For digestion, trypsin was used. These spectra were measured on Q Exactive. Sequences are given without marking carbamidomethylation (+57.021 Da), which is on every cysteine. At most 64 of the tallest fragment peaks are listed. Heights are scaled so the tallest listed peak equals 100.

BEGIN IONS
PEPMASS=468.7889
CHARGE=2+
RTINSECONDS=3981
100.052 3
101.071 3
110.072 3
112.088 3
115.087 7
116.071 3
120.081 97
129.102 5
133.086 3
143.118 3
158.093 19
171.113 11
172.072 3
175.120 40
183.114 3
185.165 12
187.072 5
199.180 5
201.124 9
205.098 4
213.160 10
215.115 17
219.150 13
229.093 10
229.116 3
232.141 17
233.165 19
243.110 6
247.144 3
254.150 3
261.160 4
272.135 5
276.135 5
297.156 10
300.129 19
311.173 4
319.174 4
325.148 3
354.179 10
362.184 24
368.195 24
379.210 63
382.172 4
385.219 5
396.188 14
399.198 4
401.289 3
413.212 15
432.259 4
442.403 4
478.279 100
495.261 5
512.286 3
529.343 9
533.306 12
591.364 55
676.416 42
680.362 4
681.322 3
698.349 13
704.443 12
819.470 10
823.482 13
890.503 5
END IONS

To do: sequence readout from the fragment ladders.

From precursor m/z 468.7889 and charge 2+, the neutral mass comes to 935.563 Da.

y series, C-terminal end first, starting from the mass of water plus a proton (19.018):
y1 175.120: +156.102 = R
y3 401.289: +226.169 = maybe L/I + L/I
y4 529.343: +128.054 = Q
y5 676.416: +147.073 = F
y6 823.482: +147.066 = F
Interval from the last y ion to the full peptide (MH+): 113.09 = L/I

Combined: LFFQ[226.169 Da]R. These steps give only the mass of each gap. Read L as L or I.

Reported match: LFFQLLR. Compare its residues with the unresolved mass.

The gap of 226.169 is LL, calculated 226.168.
Total: 935.559 Da calculated, 935.563 Da from the precursor.

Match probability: 98%
Marked peaks: 101.07 imm. Q, 112.09 imm. R-NH3, 120.08 imm. F, 158.09 y1-NH3, 175.12 y1, 233.17 a2, 261.16 b2, 401.29 y3, 529.34 y4, 676.42 y5, 823.48 y6
Likely co-fragmented peptide: LGGNAVADIIVFGR [z=3] - 171.11 b2, 232.14 y2, 379.21 y3, 413.21 b5, 478.28 y4, 512.29 b6, 591.36 y5, 698.35 b8, 704.44 y6, 819.47 y7